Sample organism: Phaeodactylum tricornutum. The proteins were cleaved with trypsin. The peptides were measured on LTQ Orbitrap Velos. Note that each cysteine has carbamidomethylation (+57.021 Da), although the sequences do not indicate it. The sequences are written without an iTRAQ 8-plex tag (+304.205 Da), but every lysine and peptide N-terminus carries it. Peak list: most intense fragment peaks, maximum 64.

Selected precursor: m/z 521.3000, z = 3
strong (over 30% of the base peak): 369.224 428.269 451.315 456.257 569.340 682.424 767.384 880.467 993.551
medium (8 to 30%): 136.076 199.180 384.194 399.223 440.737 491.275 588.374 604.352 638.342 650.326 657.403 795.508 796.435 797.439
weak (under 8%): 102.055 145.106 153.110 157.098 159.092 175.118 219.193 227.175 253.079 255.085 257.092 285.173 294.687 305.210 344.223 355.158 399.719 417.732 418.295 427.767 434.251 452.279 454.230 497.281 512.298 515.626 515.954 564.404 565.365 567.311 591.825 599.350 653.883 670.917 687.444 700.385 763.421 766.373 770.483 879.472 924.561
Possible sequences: {"EGFEIIISPPR": "confident"}
Modifications: only the fixed ones
Molecular formula: C65[13C]7H116N17[15N]O20
Calculated monoisotopic mass: 1560.8818 Da
Precursor mass error: -2.4 ppm
Share of listed intensity explained: 56%
Cleavages seen: 9 of 10
Protein match: Tr-type G domain-containing protein (PTTT1_LOCUS16982, A0A8J9S732)
Protein positions: 412-422
Peaks accounted for: {"y1": 175.118, "y3": 369.224, "y4": 456.257, "y5": 569.340, "y5(2+)": 285.173, "y6": 682.424, "y7": 795.508, "y8": 924.561, "b1": 434.251, "b2": 491.275, "b3": 638.342, "b4": 767.384, "b5": 880.467, "b6": 993.551, "prec-NH3(3+)": 515.626, "internal-II-CO": 199.180, "internal-II": 227.175, "immonium E": 102.055, "whole tag": 305.210}